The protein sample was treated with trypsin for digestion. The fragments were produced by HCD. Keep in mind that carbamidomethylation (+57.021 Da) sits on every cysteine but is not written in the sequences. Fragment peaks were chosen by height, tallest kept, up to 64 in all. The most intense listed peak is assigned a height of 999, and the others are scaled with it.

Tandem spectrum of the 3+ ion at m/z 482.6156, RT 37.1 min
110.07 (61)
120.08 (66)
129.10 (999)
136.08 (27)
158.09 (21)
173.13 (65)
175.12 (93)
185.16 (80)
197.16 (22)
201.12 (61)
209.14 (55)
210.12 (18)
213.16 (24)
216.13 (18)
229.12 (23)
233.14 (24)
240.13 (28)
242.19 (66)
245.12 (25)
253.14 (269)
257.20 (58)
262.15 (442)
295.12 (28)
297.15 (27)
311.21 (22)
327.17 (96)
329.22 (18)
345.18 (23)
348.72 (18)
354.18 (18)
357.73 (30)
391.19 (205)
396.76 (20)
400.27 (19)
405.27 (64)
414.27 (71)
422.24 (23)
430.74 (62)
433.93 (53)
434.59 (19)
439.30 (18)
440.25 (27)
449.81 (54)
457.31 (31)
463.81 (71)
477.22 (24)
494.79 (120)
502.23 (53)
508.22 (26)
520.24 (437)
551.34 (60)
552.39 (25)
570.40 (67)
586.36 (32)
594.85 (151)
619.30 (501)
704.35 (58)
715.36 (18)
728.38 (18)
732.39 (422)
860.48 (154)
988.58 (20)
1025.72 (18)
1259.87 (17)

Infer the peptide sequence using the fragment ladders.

A precursor at m/z 482.6156 with charge 3+ means a neutral mass of 1444.825 Da.

The y ladder begins at 19.018 (water plus a proton) and is read from the C-terminus:
y1 175.12: +156.10 = R
y2 262.15: +87.03 = S
y3 391.19: +129.04 = E
y4 520.24: +129.05 = E
y5 619.30: +99.06 = V
y6 732.39: +113.09 = L/I
y7 860.48: +128.09 = K
y8 988.58: +128.10 = K
How far from the last y ion to MH+? 457.25 = a gap that this step does not resolve

b ladder as read from the N-terminus, with a proton (1.007) as the base:
b? 345.18: +344.17 = a gap that this step does not resolve
b? 586.36: +241.18 = a gap (could be K + L/I, in either order)

Given the precursor mass, the b ion at 345.18 and the y ion at 988.58 break bonds that are 113.08 apart: L/I

That gives [344.17 Da]LKKLVEESR; these steps do not settle the rest. Each L may be isoleucine.

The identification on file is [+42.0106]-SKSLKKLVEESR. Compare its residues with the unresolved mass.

[+42.0106]-SKS weighs 344.170, for the gap of 344.17.
Peptide mass: 1444.825 Da (calculated).

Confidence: 0.99
Peak labels:
| m/z | ion |
|---|---|
| 158.09 | y1-NH3 |
| 173.13 | int. SL-CO |
| 175.12 | y1 |
| 185.16 | int. LV-CO |
| 201.12 | int. SL |
| 213.16 | int. LV |
| 216.13 | int. KS |
| 229.12 | int. VE |
| 240.13 | b2-H2O |
| 242.19 | int. LK |
| 245.12 | y2-NH3 |
| 257.20 | int. KK |
| 262.15 | y2 |
| 311.21 | int. KSL-H2O |
| 327.17 | b3-H2O |
| 329.22 | int. KSL |
| 345.18 | b3 |
| 348.72 | b6-H2O++ |
| 357.73 | b6++ |
| 391.19 | y3 |
| 405.27 | b7-H2O++ |
| 414.27 | b7++ |
| 422.24 | y7-NH3++ |
| 430.74 | y7++ |
| 440.25 | b4-H2O |
| 457.31 | int. KSLK |
| 463.81 | b8++ |
| 494.79 | y8++ |
| 502.23 | y4-H2O |
| 520.24 | y4 |
| 551.34 | y9++ |
| 586.36 | b5 |
| 594.85 | y10++ |
| 619.30 | y5 |
| 715.36 | y6-NH3 |
| 732.39 | y6 |
| 860.48 | y7 |
| 988.58 | y8 |